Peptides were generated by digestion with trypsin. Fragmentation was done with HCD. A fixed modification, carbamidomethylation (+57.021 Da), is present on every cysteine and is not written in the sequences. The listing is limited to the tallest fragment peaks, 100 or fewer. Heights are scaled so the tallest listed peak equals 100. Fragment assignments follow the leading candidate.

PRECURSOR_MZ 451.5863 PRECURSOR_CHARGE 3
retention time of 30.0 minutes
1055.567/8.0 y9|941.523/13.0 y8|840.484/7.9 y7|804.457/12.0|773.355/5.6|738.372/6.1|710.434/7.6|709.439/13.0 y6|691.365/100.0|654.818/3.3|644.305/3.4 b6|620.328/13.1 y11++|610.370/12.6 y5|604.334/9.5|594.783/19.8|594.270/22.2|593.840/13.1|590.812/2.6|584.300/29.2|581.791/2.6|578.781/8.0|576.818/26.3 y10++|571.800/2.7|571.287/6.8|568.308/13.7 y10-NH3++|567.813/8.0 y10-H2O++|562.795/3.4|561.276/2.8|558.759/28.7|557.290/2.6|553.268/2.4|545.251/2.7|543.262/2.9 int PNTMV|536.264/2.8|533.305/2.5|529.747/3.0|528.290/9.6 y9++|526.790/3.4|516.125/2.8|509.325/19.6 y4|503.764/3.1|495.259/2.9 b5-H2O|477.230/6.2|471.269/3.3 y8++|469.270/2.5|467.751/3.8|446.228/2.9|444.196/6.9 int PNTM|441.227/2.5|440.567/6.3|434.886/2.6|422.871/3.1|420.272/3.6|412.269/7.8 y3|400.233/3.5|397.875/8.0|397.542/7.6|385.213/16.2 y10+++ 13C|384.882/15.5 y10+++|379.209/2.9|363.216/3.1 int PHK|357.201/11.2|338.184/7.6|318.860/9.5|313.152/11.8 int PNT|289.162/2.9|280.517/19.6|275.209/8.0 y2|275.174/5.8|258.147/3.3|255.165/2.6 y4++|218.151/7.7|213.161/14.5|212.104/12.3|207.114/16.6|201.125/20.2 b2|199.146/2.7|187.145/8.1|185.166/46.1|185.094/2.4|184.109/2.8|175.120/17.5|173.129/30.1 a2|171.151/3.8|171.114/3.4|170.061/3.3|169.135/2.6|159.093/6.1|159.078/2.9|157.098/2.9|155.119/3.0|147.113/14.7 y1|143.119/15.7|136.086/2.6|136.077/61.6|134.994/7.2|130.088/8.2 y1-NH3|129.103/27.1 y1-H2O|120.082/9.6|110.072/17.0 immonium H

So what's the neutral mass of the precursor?
The m/z less the proton mass (1.00728), all multiplied by 3, is 1351.737 Da.

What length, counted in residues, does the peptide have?
Peptide length = 12 residues.

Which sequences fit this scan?
LSPNTMVTPHKK
Probability: 99%